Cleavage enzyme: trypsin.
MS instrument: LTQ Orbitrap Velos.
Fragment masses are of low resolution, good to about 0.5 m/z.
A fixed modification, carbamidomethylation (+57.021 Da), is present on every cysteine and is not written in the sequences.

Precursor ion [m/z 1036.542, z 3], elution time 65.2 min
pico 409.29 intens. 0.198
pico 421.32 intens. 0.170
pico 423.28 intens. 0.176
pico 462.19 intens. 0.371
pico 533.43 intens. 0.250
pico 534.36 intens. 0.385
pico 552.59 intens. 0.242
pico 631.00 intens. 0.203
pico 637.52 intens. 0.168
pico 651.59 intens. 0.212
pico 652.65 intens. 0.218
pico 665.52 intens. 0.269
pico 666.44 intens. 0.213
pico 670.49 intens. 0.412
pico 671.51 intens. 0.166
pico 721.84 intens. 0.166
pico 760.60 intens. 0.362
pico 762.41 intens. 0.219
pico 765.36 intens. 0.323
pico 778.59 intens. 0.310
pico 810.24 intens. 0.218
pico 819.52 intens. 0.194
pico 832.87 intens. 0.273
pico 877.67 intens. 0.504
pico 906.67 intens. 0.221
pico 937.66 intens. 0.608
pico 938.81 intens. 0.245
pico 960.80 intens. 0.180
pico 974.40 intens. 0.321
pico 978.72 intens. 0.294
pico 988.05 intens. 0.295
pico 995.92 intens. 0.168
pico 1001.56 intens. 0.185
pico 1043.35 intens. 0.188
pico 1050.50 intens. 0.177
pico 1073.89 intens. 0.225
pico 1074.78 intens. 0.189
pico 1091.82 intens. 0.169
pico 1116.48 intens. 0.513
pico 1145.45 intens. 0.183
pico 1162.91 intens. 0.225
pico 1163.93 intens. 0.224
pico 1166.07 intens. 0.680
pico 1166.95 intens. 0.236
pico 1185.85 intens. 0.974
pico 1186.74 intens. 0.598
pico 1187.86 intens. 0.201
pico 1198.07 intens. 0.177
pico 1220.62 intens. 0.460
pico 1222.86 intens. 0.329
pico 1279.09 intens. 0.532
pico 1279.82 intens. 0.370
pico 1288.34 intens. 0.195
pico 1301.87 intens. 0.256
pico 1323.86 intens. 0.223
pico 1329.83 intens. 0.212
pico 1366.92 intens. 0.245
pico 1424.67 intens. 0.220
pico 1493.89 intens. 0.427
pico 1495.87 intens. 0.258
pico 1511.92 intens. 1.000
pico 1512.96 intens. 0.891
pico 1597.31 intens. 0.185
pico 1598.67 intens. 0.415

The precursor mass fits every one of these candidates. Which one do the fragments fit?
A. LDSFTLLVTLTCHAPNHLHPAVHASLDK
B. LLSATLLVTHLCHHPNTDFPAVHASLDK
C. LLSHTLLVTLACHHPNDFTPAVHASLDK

Option C.

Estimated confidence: very high, 99%
Fragment matches:
mz,ion
1511.92,y14+
1185.85,y11+
1512.96,y14+ M+1
937.66,y9+
1186.74,y11+ M+1
1279.09,y23++
1116.48,y20++
877.67,b8+
670.49,y6+
462.19,y4+
760.60,b7-H2O+
778.59,b7+
988.05,b27+++
978.72,b9+
665.52,b6+
533.43,y5+
938.81,y9+ M+1
1162.91,b11+
1323.86,b24++
1288.34,b23++
1091.82,b10+
637.52,a6+
671.51,y6+ M+1